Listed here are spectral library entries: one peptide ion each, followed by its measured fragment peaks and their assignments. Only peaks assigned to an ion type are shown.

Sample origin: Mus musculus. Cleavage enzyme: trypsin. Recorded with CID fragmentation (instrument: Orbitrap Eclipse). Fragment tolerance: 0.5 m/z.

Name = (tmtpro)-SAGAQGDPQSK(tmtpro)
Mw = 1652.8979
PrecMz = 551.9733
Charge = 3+
m/z	Abund (%)	annotation
360.24	5	b5 2+
364.24	5	a1
382.29	100	y4 2+
451.32	12	y1
452.36	1	y1 13C
468.30	5	y6 2+
494.89	5	b8 2+
520.32	6	b3
538.40	14	y2
539.40	2	y2 13C
591.50	5	b4
602.48	18	b10 2+
666.56	4	y3
719.50	6	b5
763.47	12	y4
764.32	2	y4 13C
776.51	2	b6
891.53	75	b7
Match confidence: very strong

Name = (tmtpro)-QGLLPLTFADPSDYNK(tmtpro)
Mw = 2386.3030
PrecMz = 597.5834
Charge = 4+
m/z	Abund (%)	annotation
283.23	10	y2 2+
358.75	21	b4 2+
364.84	14	y3 2+
407.32	10	b5 2+
451.37	37	y1
463.95	13	b6 2+
490.32	10	b2
514.42	42	y6 2+ or b7 2+
565.46	39	y2
571.69	21	y7 2+
575.47	5	a3
603.37	15	b3
623.62	12	b9 2+
681.05	51	y9 2+ or b10 2+
716.52	100	b4
717.64	20	b4 13C
728.55	7	y3
731.44	27	y10 2+
787.94	5	y11 2+
821.57	18	b13-H2O 2+
830.52	8	b13 2+
836.57	89	y12 2+
912.00	4	b14 2+
926.52	4	b6
1360.66	4	y9
Match confidence: very strong

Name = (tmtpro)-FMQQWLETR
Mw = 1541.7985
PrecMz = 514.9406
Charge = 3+
m/z	Abund (%)	annotation
159.06	22	W immonium
276.12	49	y2
292.21	15	b2 2+
352.79	38	y5 2+
356.31	78	b3 2+
387.21	3	y3-H2O
405.24	73	y3
416.94	28	y6 2+
420.32	90	b4 2+
452.32	43	b1
453.51	4	b1 13C
472.20	14	y7-NH3 2+ or y7-H2O 2+
480.83	11	y7 2+
546.38	5	y8 2+
570.00	72	b6 2+
583.48	64	b2
634.47	16	b7 2+
684.93	4	b8 2+
704.42	100	y5
705.48	27	y5 13C
711.42	36	b3
712.41	4	b3 13C
822.44	4	b4-NH3
832.51	37	y6
833.50	7	y6 13C
839.41	92	b4
840.47	22	b4 13C
943.50	3	y7-NH3
1008.50	3	b5-NH3
1025.55	6	b5
Match confidence: very strong

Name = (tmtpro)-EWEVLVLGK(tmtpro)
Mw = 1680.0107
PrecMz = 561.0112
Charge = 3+
m/z	Abund (%)	annotation
424.74	3	b4 2+
451.36	33	y1
452.25	5	y1 13C
481.39	35	b5 2+
490.28	2	y2-H2O
508.44	91	y2
530.98	100	b6 2+
587.54	80	b7 2+
615.97	38	b8 2+
621.55	18	y3
720.54	3	y4
848.65	3	b4
961.46	7	b5
1060.49	4	b6
Match confidence: very strong

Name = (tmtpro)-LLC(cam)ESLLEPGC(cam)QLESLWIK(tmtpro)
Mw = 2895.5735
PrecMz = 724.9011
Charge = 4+
m/z	Abund (%)	annotation
451.38	33	y1
452.42	4	y1 13C
510.94	21	b6 2+
564.41	20	y2
567.36	27	b7 2+
631.81	27	b8 2+
663.36	2	a3
708.98	2	b10 2+
750.47	9	y3
751.53	5	y3 13C
769.48	4	y10 2+
818.22	100	y11 2+
882.88	24	y12 2+
889.50	5	b5-H2O
907.47	4	b5
939.51	12	y13 2+
1020.57	11	b6
1021.53	5	b6 13C
1262.56	9	b8
1263.64	6	b8 13C
Match confidence: very strong